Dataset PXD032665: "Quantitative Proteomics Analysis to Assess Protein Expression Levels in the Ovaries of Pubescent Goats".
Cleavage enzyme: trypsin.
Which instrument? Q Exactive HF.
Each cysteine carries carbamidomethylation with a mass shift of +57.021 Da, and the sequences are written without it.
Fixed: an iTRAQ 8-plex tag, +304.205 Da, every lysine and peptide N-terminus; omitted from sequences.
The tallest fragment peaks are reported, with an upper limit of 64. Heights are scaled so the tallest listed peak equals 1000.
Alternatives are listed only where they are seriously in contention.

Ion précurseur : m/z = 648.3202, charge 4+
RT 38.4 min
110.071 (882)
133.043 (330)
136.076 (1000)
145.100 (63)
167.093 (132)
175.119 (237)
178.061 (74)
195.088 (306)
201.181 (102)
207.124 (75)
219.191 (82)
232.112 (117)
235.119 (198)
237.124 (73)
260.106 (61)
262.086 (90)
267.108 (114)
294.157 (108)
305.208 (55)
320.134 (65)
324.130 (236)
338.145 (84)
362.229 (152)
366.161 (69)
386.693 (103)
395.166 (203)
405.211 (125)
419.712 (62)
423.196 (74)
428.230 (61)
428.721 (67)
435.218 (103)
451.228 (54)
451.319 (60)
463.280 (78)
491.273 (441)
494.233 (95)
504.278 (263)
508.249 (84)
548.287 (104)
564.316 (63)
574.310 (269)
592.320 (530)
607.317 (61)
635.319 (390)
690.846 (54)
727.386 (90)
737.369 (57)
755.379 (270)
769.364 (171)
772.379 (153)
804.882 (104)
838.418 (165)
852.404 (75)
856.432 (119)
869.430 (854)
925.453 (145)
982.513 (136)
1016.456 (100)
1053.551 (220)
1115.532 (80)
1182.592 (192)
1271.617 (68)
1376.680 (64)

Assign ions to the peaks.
[(175.119, "y1 +R"), (405.211, "y3 +TE"), (504.278, "y4 +V"), (635.319, "y5 +M"), (772.379, "y6 +H"), (386.693, "y6^2"), (869.430, "y7 +P"), (435.218, "y7^2"), (982.513, "y8 +L"), (1053.551, "y9 +A"), (1182.592, "y10 +E"), (1376.680, "y12 +GH"), (362.229, "b1 +G"), (491.273, "b2 +E"), (592.320, "b3 +T"), (755.379, "b4 +Y"), (856.432, "b5 +T"), (1016.456, "b6 +C"), (1115.532, "b7 +V"), (1271.617, "b9 +VG"), (769.364, "b11^2 +HE"), (804.882, "b12^2 +A"), (852.404, "y7-NH3"), (574.310, "b3-H2O"), (737.369, "b4-H2O"), (838.418, "b5-H2O"), (463.280, "a2"), (727.386, "a4"), (167.093, "internal GH-CO"), (195.088, "internal GH"), (207.124, "internal PH-CO"), (232.112, "internal CV-CO"), (235.119, "internal PH"), (260.106, "internal CV"), (262.086, "internal TC"), (267.108, "internal HE"), (294.157, "internal VGH"), (320.134, "internal HEA-H2O"), (324.130, "internal GHE"), (338.145, "internal HEA"), (366.161, "internal PHM"), (395.166, "internal GHEA"), (423.196, "internal VGHE"), (451.228, "internal HEAL"), (110.071, "Imm-H"), (133.043, "Imm-C(cam)"), (136.076, "Imm-Y")]

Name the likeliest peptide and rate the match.
GETYTCVVGHEALPHMVTER - 0.99